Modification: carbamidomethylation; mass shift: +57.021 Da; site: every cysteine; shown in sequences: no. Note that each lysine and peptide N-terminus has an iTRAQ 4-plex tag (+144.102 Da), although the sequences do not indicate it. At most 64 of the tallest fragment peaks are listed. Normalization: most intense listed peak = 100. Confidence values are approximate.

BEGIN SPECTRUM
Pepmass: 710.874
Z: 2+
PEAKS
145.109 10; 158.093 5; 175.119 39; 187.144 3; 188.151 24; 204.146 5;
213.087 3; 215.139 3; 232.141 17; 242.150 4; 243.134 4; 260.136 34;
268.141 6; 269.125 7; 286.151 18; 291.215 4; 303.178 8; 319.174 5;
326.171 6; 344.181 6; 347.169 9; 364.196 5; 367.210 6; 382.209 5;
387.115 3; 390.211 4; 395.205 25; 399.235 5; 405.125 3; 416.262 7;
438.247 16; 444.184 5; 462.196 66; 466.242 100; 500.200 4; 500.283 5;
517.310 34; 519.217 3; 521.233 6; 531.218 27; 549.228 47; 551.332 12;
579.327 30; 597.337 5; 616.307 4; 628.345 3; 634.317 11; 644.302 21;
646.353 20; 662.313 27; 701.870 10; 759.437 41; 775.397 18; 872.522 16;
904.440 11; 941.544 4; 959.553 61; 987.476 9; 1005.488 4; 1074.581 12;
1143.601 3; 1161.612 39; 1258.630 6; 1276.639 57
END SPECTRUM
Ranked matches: {"DSDSILETLQR": "99%"}
Modifications: only the fixed ones; Backbone bonds with an ion: 10 of 10; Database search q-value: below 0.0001; Protein: NADH dehydrogenase [ubiquinone] flavoprotein 2, mitochondrial (Ndufv2, Q9D6J6); Protein's organism: Mus musculus; Measured neutral mass: 1419.733 Da
Ion assignments:
145.109,whole tag
158.093,y_1-NH3
175.119,y_1
187.144,int(TL-CO)
215.139,int(TL)
232.141,a_1
242.150,int(LQ)
243.134,int(LE)
260.136,b_1
286.151,y_2-NH3
303.178,y_2
319.174,a_2
326.171,int(LET-H2O)
344.181,int(LET)
347.169,b_2
399.235,y_3-NH3
416.262,y_3
444.184,b_3-H2O
462.196,b_3
500.283,y_4-NH3
517.310,y_4
521.233,a_4
531.218,b_4-H2O
549.228,b_4
628.345,y_5-H2O
634.317,a_5
644.302,b_5-H2O
646.353,y_5
662.313,b_5
701.870,p-H2O++
759.437,y_6
775.397,b_6
872.522,y_7
904.440,b_7
941.544,y_8-H2O
959.553,y_8
987.476,b_8-H2O
1005.488,b_8
1074.581,y_9
1143.601,y_10-H2O
1161.612,y_10

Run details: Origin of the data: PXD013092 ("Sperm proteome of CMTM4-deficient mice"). Sample organism: Mus musculus. Sample conditions: material: sperm; itraq mix: Cmtm4 knockout and wild type. enzyme=trypsin. The data come from Q Exactive.